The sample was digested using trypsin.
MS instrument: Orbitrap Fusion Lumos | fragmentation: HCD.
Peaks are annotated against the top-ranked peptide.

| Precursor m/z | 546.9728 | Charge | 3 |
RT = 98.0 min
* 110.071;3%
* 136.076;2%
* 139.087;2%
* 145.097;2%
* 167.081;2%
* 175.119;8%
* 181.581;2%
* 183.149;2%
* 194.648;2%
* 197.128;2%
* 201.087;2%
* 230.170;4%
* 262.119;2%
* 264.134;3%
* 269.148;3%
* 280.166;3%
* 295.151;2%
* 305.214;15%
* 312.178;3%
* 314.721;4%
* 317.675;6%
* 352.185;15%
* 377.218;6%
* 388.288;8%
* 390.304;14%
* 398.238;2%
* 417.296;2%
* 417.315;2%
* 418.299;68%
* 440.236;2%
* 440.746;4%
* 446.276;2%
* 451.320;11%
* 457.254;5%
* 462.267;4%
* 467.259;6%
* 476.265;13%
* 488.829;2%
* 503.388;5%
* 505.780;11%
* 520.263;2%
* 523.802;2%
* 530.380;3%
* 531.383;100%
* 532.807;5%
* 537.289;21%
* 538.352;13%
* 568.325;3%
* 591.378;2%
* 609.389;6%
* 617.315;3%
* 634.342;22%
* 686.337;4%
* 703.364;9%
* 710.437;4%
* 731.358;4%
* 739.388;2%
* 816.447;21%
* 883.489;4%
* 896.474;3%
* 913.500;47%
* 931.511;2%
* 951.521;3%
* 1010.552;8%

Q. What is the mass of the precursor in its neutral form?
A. Using (m/z − 1.00728) × 3, the mass is 1637.897 Da.

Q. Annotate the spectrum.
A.
110.071 → immonium H
175.119 → y1
269.148 → y4^2
295.151 → y2-17
305.214 → whole tag
312.178 → y2
317.675 → y5^2
352.185 → y6-98^2
390.304 → a1
418.299 → b1
440.236 → y3
457.254 → y8-98^2
503.388 → a2
505.780 → y9-98^2
520.263 → y4-17
531.383 → b2
537.289 → y4
617.315 → y5-17
634.342 → y5
703.364 → y6-98
816.447 → y7-98
913.500 → y8-98
1010.552 → y9-98

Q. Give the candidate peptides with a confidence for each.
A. (tmtpro)-ILPPLS(ph)PPQHR, probability 0.99

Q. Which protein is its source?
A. Centrosome-associated protein ALMS1 (ALMS1, Q8TCU4), residues 87 to 97.

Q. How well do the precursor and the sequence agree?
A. The m/z should be 546.9732 in theory, so the error is -0.8 ppm.

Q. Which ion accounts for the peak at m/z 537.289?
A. The peak at m/z 537.289 is the ion y4, which here means the last 4 residues (PQHR), charge 1+.